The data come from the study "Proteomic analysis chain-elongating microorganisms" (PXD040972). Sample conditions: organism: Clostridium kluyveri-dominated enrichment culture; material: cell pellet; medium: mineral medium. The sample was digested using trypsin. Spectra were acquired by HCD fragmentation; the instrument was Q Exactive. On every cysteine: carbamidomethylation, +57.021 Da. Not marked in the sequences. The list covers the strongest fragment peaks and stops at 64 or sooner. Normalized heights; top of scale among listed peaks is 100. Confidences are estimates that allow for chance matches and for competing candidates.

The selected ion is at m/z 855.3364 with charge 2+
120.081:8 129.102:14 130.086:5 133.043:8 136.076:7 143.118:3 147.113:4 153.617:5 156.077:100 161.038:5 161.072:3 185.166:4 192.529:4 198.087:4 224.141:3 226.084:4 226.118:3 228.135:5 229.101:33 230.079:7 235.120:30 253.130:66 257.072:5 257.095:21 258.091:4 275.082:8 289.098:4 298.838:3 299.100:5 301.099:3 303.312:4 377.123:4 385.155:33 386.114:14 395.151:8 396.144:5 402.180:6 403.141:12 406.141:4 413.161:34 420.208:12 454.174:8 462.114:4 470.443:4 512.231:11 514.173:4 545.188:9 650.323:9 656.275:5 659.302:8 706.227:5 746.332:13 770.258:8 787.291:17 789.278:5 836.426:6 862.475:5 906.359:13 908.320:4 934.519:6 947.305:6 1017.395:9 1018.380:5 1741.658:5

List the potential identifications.
* CIQCNQCSFVCPH, probability 99%

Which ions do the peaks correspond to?
| m/z | ion |
|---|---|
| 120.081 | F immonium |
| 133.043 | a1+ |
| 156.077 | y1+ |
| 235.120 | y2-H2O+ |
| 253.130 | y2+ |
| 258.091 | internal-CP |
| 275.082 | internal-CN |
| 289.098 | internal-QC |
| 385.155 | b3-NH3+ |
| 395.151 | y3-H2O+ |
| 402.180 | b3+ |
| 403.141 | internal-QCN |
| 413.161 | y3+ |
| 512.231 | y4+ |
| 545.188 | b4-NH3+ |
| 659.302 | y5+ |
| 746.332 | y6+ |
| 787.291 | b6-NH3+ |
| 906.359 | y7+ |
| 947.305 | b7-NH3+ |
| 1017.395 | y8-NH3+ |